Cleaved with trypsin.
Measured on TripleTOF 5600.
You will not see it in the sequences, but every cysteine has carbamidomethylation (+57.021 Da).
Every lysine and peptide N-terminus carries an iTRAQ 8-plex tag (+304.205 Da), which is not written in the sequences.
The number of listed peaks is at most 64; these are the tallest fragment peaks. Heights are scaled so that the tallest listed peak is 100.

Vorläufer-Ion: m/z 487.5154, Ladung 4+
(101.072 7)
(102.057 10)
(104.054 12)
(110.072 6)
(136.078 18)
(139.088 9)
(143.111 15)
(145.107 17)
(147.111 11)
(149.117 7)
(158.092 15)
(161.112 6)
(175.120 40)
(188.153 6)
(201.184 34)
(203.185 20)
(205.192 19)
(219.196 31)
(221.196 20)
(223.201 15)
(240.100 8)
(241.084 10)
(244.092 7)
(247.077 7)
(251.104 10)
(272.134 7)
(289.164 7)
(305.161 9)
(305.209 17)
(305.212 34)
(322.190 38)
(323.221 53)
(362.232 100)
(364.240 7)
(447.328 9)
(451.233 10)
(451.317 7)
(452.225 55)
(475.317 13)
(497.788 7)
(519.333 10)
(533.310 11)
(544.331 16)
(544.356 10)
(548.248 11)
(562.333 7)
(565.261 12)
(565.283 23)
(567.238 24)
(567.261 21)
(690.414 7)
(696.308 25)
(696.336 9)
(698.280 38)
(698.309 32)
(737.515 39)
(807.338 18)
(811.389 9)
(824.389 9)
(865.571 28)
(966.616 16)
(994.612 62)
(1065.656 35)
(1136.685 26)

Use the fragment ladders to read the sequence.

Charge 4+ and m/z 487.5154 put the neutral mass of the precursor at 1946.032 Da.

Beginning at water plus a proton (19.018), read the y ions from the C-terminus:
y1 175.120: +156.102 = R
y2 289.164: +114.044 = N
y3 452.225: +163.061 = Y
y4 567.261: +115.036 = D
y6 811.389: +244.128 = a gap that could be F + P, or L/I + M
Taking the last y ion from MH+ leaves 1135.65 = an unresolved gap

b ladder as read from the N-terminus, with a proton (1.007) as the base:
b1 737.515: +736.508 = K(+304.21) with the terminal +304.21
b2 865.571: +128.056 = Q
b3 994.612: +129.041 = E
b4 1065.656: +71.044 = A
b5 1136.685: +71.029 = A

Partial sequence: KQEAA[gap 244.128]DYNR.

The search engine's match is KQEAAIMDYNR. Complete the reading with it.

Gap 244.128 -> IM (244.125)
The whole peptide comes to 1946.051 Da, against 1946.032 measured.

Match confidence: almost certain, 99%
Assigned peaks:
* 101.072 = immonium Q
* 104.054 = immonium M
* 136.078 = immonium Y
* 158.092 = y1-NH3+
* 175.120 = y1+
* 272.134 = y2-NH3+
* 289.164 = y2+
* 305.212 = cleaved tag
* 452.225 = y3+
* 567.261 = y4+
* 698.280 = y5+
* 737.515 = b1+
* 811.389 = y6+
* 865.571 = b2+
* 966.616 = a3+
* 994.612 = b3+
* 1065.656 = b4+
* 1136.685 = b5+